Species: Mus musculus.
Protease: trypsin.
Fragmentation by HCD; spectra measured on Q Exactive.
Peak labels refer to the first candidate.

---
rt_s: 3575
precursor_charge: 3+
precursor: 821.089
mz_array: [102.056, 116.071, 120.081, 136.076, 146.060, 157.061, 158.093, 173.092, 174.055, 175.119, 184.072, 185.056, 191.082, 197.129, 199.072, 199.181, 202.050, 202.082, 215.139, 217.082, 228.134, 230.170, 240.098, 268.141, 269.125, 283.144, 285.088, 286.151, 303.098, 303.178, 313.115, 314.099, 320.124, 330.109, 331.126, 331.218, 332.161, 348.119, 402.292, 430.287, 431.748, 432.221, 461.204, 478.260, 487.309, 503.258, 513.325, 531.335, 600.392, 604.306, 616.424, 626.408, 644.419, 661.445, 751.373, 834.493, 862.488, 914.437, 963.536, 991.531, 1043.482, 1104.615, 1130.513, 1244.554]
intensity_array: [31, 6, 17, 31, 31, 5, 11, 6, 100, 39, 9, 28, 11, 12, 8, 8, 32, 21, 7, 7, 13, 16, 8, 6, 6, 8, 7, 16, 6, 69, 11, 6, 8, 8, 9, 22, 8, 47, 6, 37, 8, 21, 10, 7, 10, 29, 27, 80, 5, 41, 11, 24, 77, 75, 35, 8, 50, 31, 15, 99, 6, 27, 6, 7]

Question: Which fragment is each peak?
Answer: y1+ +R 175.119, y2+ +Q 303.178, y3+ +E 432.221, y4+ +A 503.258, y5+ +T 604.306, y6+ +F 751.373, y7+ +Y 914.437, y8+ +E 1043.482, y9+ +S 1130.513, y10+ +N 1244.554, b1+ +(+229.16)-T 331.218, b2+ +V 430.287, b3+ +T 531.335, b4+ +I 644.419, b5+ +W(+31.99) 862.488, b6+ +E 991.531, b7+ +I 1104.615, y1-NH3+ 158.093, y2-NH3+ 286.151, b3-H2O+ 513.325, b4-H2O+ 626.408, a2+ 402.292, a4+ 616.424, a5+ 834.493, a6+ 963.536, internal-TA 173.092, internal-NS-H2O 184.072, internal-TI-H2O 197.129, internal-SE-H2O 199.072, internal-NS 202.082, internal-TI 215.139, internal-SE 217.082, internal-IN 228.134, internal-NSE-H2O 313.115, internal-W(+31.99)E-CO 320.124, internal-W(+31.99)E-H2O 330.109, internal-NSE 331.126, internal-IW(+31.99) 332.161, internal-W(+31.99)E 348.119, internal-IW(+31.99)E 461.204, imm E 102.056, imm F 120.081, imm Y 136.076, whole tag 230.170

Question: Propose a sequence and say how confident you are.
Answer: (+229.16)-TVTIW(+31.99)EIINSEYFTAEQR (0.90)

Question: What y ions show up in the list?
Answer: y1, y2, y3, y4, y5, y6, y7, y8, y9 and y10.